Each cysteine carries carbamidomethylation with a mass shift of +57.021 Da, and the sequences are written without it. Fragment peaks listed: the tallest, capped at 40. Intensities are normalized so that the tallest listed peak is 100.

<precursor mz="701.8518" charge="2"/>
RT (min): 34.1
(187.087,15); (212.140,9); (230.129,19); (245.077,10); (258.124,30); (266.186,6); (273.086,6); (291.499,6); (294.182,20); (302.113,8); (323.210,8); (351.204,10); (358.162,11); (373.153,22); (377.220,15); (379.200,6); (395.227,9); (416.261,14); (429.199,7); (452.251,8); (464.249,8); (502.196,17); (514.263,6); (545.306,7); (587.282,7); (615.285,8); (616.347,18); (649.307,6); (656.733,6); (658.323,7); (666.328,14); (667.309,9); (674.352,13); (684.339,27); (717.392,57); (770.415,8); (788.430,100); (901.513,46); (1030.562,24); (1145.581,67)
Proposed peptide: AWDELATAEGIAR (99%)
Modified residues: none
Formula: C61H95N17O21
Precursor error: +0.1 ppm
Explained intensity: 71%
Cleavages seen: 9 of 12
Precursor neutral mass: 1401.689 Da
Stretches of unproven order: G10-R13
Marked peaks:
  416.261 y4
  545.306 y5
  616.347 y6
  717.392 y7
  788.430 y8
  901.513 y9
  1030.562 y10
  1145.581 y11
  666.328 y12(2+)
  258.124 b2
  373.153 b3
  502.196 b4
  615.285 b5
  770.415 y8-H2O
  230.129 a2
  587.282 a5
  245.077 internal-DE
  302.113 internal-WD
  358.162 internal-DEL
  429.199 internal-DELA

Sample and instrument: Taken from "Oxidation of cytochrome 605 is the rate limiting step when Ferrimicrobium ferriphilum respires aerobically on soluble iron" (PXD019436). The sample was sourced from Ferrimicrobium acidiphilum DSM 19497. The sample: strain: DSM 19497; material: cells. Digested with trypsin. Acquired on Orbitrap Fusion with HCD.